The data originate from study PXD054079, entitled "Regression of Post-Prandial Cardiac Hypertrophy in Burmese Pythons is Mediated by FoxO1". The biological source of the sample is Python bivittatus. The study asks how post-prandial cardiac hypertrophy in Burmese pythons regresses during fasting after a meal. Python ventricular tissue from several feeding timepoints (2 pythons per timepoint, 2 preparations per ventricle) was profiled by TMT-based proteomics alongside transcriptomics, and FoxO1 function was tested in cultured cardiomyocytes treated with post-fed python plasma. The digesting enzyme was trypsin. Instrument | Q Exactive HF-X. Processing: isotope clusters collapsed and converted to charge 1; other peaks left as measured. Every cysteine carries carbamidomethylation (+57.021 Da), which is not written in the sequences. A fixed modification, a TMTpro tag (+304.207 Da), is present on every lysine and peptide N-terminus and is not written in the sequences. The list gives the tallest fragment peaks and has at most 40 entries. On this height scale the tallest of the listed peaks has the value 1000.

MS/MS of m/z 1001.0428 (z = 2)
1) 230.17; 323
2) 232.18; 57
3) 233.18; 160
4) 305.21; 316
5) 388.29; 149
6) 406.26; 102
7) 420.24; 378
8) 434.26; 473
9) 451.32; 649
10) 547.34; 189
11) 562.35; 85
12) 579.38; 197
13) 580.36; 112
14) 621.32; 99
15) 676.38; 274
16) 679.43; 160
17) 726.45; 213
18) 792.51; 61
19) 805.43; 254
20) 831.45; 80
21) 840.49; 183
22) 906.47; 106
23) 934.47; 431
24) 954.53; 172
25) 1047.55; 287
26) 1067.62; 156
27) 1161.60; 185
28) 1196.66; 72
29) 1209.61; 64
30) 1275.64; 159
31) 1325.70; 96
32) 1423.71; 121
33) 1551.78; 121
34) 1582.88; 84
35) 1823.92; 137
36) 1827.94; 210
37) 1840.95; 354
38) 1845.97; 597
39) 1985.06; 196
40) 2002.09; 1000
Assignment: ELEEELNNFQK
Assignment confidence: high
Close rivals: none
Mods: only the fixed ones; Cleavages seen: 10 of 10; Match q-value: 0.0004
Matched peaks:
- 305.21: whole tag
- 406.26: a1
- 434.26: b1
- 451.32: y1
- 547.34: b2
- 562.35: y2-NH3
- 579.38: y2
- 676.38: b3
- 726.45: y3
- 805.43: b4
- 840.49: y4
- 906.47: a5
- 934.47: b5
- 954.53: y5
- 1047.55: b6
- 1067.62: y6
- 1161.60: b7
- 1196.66: y7
- 1275.64: b8
- 1325.70: y8